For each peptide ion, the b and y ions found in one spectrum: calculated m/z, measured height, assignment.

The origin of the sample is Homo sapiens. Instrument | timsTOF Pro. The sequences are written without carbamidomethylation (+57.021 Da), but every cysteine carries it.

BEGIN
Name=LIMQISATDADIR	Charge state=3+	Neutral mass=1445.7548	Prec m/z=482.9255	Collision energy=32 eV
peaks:
- 486.274 : 100% = b_4+
- 599.359 : 84% = b_5+
- 667.343 : 9% = y_12++
- 761.379 : 44% = y_7+
- 848.411 : 97% = y_8+
- 961.495 : 81% = y_9+
- 973.502 : 39% = b_9+
END

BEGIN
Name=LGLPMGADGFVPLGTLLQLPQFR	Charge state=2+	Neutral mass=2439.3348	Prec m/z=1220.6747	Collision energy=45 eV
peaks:
- 381.250 : 31% = b_4+
- 547.299 : 13% = y_4+
- 569.312 : 45% = b_6+
- 660.383 : 100% = y_5+
- 755.376 : 70% = b_8+
- 788.441 : 47% = y_6+
- 901.525 : 72% = y_7+
- 1058.534 : 11% = b_11+
- 1382.815 : 73% = y_12+
- 1481.884 : 28% = y_13+
END

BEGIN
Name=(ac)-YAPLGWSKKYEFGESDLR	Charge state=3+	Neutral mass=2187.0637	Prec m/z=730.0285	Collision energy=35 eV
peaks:
- 374.171 : 73% = b_3+
- 412.201 : 100% = y_7++
- 558.254 : 64% = y_9++
- 676.326 : 78% = y_6+
- 683.346 : 87% = b_11++
- 730.356 : 84% = b_6+
- 823.394 : 92% = y_7+
- 992.002 : 54% = y_17++
END

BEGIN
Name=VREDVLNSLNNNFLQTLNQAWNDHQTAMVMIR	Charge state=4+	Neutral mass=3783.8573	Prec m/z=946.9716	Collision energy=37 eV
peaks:
- 457.241 : 65% = b_8++
- 543.781 : 69% = y_9++
- 599.315 : 61% = b_5+
- 649.352 : 36% = y_5+
- 684.847 : 61% = b_12++
- 712.399 : 46% = b_6+
- 720.390 : 40% = y_6+
- 751.356 : 90% = y_12++
- 786.874 : 16% = y_13++
- 826.442 : 78% = b_7+
- 850.903 : 88% = y_14++
- 878.952 : 51% = b_15++
- 907.925 : 58% = y_15++
- 913.474 : 49% = b_8+
- 964.467 : 70% = y_16++
- 1014.991 : 56% = y_17++
- 1026.558 : 52% = b_9+
- 1079.020 : 100% = y_18++
- 1107.069 : 82% = b_19++
- 1135.562 : 67% = y_19++
- 1140.601 : 40% = b_10+
- 1209.096 : 47% = y_20++
- 1323.139 : 90% = y_22++
END

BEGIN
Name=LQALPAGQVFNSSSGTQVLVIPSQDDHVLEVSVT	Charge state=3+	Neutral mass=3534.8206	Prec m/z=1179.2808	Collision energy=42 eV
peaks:
- 313.187 : 92% = b_3+
- 405.234 : 67% = y_4+
- 426.271 : 89% = b_4+
- 534.277 : 72% = y_5+
- 713.346 : 78% = y_13++
- 769.888 : 83% = y_14++
- 779.441 : 10% = b_8+
- 819.423 : 100% = y_15++
- 878.509 : 48% = b_9+
- 1040.052 : 56% = y_19++
- 1226.653 : 71% = b_12+
- 1538.770 : 24% = y_14+
END

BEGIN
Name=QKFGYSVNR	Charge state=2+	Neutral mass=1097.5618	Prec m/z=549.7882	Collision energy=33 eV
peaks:
- 388.230 : 39% = y_3+
- 475.262 : 37% = y_4+
- 638.326 : 60% = y_5+
- 695.347 : 56% = y_6+
- 711.346 : 100% = b_6+
- 842.416 : 52% = y_7+
END

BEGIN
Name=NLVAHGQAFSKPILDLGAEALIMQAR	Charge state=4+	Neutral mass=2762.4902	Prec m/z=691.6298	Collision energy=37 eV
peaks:
- 374.215 : 41% = y_3+
- 505.255 : 38% = y_4+
- 535.299 : 51% = b_5+
- 592.320 : 19% = b_6+
- 618.339 : 100% = y_5+
- 625.836 : 43% = b_12++
- 720.379 : 43% = b_7+
- 731.423 : 30% = y_6+
- 796.433 : 49% = b_15++
- 802.460 : 29% = y_7+
- 881.486 : 63% = b_17++
- 913.514 : 6% = y_17++
- 917.005 : 61% = b_18++
- 931.503 : 47% = y_8+
- 1002.540 : 22% = y_9+
- 1025.516 : 49% = b_10+
- 1059.562 : 26% = y_10+
END